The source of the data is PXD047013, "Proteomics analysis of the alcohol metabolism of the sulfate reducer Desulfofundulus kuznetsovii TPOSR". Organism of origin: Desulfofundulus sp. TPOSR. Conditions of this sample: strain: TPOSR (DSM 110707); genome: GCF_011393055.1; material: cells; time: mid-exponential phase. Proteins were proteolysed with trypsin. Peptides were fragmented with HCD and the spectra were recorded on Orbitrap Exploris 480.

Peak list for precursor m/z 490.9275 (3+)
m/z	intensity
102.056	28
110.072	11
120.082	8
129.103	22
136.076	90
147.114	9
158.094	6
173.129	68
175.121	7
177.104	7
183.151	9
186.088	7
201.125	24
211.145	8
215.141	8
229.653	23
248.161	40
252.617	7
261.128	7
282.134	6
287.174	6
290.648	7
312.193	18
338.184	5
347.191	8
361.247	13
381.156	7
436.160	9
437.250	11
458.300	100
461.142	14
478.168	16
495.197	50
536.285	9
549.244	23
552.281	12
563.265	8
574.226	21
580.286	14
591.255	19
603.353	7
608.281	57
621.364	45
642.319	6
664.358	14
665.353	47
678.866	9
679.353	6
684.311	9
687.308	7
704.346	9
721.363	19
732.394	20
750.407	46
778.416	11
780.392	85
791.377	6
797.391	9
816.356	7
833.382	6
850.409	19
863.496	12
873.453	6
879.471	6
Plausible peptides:
  NGAHDIIEYPLTK: secure
Modified residues: none
Formula: C66H103N17O21
Monoisotopic mass: 1469.7514 Da
From protein: ATP phosphoribosyltransferase (hisG, A0A1M6IHE6)
Protein positions: 274-286
Residues the ladder does not order: G2-D5
Labelled peaks:
102.056  imm E
110.072  imm H
129.103  y1-H2O
136.076  imm Y
147.114  y1
183.151  internal-PL-CO
211.145  internal-PL
215.141  internal-LT
229.653  y4 2+
248.161  y2
312.193  internal-PLT
361.247  y3
381.156  internal-GAHD
458.300  y4
478.168  b5-NH3
495.197  b5
580.286  a6
591.255  b6-NH3
603.353  y5-H2O
608.281  b6
621.364  y5
678.866  y12 2+
704.346  b7-NH3
721.363  b7
732.394  y6-H2O
750.407  y6
833.382  b8-NH3
850.409  b8
863.496  y7